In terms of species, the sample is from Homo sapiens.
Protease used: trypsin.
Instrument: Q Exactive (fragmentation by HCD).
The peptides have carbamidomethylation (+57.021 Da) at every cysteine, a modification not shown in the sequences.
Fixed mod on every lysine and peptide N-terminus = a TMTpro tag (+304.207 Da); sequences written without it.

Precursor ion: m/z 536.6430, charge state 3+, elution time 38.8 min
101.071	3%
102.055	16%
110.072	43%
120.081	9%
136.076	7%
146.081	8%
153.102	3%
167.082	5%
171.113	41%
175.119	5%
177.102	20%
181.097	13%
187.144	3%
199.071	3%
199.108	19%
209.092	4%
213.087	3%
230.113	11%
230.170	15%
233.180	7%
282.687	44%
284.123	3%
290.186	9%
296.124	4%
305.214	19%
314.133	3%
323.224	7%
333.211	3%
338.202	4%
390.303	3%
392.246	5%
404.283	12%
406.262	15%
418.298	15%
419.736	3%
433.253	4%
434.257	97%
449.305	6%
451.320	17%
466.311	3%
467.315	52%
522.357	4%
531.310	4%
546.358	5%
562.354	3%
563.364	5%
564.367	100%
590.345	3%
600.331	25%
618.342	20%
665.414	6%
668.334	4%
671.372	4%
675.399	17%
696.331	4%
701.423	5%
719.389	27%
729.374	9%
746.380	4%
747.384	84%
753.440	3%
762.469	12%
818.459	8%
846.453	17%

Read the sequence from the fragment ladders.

The neutral mass calculated from the precursor m/z 536.6430 and charge 3+ is 1606.907 Da.

The y-ion series, read from the C-terminus, with a start of 19.018 (water plus a proton):
y1 451.320: +432.302 = K(+304.21)
y2 564.367: +113.047 = P(+15.99)
y3 665.414: +101.047 = T
y4 762.469: +97.055 = P
Last y ion to whole peptide (MH+): 845.45 = a gap that this step does not resolve

b ions: N-terminus first, starting mass one proton (1.007):
b1 434.257: +433.250 = E with the terminal +304.21
b2 531.310: +97.053 = P
b3 618.342: +87.032 = S
b4 747.384: +129.042 = E
b5 846.453: +99.069 = V

EPSEVPTP(ox)K, calculated mass 1606.906 Da, is the peptide that was matched.

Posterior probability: 90%
Peak annotations: 451.32 y1+; 564.37 y2+; 282.69 y2++; 665.41 y3+; 333.21 y3++; 762.47 y4+; 434.26 b1+; 531.31 b2+; 618.34 b3+; 747.38 b4+; 846.45 b5+; 546.36 y2-H2O+; 600.33 b3-H2O+; 729.37 b4-H2O+; 406.26 a1+; 590.35 a3+; 719.39 a4+; 818.46 a5+; 171.11 int. PT-CO; 181.10 int. PT-H2O; 199.11 int. PT; 296.12 int. PSE-H2O; 314.13 int. PSE; 102.06 imm E; 305.21 intact tag